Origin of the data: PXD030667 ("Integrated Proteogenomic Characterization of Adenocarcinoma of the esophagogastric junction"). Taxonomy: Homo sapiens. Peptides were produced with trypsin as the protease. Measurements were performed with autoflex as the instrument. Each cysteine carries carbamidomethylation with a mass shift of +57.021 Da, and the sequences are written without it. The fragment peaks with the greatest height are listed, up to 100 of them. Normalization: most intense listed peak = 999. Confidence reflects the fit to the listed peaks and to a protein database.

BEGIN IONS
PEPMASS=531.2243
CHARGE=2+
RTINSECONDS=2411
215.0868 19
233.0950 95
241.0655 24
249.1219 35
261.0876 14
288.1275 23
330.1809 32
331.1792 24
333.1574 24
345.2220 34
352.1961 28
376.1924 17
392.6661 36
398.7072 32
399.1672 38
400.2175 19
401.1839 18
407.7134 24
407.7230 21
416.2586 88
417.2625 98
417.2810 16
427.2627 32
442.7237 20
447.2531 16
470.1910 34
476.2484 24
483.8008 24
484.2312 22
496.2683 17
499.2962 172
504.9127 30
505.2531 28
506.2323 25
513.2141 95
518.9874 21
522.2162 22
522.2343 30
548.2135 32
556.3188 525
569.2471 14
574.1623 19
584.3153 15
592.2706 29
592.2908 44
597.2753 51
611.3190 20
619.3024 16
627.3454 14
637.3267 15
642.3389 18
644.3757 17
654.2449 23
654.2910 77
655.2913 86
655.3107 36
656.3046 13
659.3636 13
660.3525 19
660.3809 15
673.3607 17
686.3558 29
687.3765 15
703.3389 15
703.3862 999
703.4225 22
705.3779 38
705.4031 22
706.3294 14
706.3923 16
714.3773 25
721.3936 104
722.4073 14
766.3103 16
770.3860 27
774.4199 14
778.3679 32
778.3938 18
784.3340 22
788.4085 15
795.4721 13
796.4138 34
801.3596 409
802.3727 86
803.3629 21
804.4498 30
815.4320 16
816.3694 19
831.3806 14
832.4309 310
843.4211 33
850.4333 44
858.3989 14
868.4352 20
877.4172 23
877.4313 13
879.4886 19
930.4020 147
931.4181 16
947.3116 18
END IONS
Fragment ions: y3 +GLR at 345.2220; y4 +A at 416.2586; y5 +T(ph) at 597.2753; y6 +G at 654.2910; y7 +F at 801.3596; y7^2 at 401.1839; y8 +E at 930.4020; b2 +ME at 261.0876; y5-H3PO4 at 499.2962; y6-H3PO4 at 556.3188; y7-H3PO4 at 703.3862; y7-NH3 at 784.3340; y7-H3PO4^2 at 352.1961; y7-NH3^2 at 392.6661; y8-H3PO4 at 832.4309; b5-H3PO4 at 548.2135; a2 at 233.0950; parent-H2O^2 at 522.2162
Best match: MEFGT(ph)AGLR, probability 99%
Monoisotopic mass: 1060.4413 Da; Precursor mass error: -6.8 ppm; Explained intensity: 59%; Backbone bonds with an ion: 6 of 8; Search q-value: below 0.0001; Precursor neutral mass: 1060.434 Da; Order not shown by the fragments: G7-R9